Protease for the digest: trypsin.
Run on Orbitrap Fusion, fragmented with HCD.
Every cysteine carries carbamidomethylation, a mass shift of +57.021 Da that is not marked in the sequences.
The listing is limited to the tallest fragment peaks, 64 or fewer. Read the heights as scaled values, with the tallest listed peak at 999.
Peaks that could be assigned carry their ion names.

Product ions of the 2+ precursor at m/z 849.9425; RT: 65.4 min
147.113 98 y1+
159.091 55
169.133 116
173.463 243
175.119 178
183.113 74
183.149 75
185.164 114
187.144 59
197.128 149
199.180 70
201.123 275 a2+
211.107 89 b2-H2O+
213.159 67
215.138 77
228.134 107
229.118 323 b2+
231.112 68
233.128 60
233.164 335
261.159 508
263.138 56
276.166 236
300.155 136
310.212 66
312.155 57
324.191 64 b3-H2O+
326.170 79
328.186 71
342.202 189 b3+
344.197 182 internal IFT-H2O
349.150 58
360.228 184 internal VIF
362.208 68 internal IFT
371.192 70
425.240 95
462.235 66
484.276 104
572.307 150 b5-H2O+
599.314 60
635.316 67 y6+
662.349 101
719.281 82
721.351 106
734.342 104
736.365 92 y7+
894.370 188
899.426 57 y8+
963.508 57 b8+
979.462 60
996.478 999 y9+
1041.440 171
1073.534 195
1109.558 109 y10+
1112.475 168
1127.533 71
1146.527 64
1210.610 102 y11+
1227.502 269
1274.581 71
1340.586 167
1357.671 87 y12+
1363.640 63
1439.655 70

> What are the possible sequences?
EVIFTIPYTGCGTIK
Match confidence: 99%

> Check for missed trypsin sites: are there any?
Zero.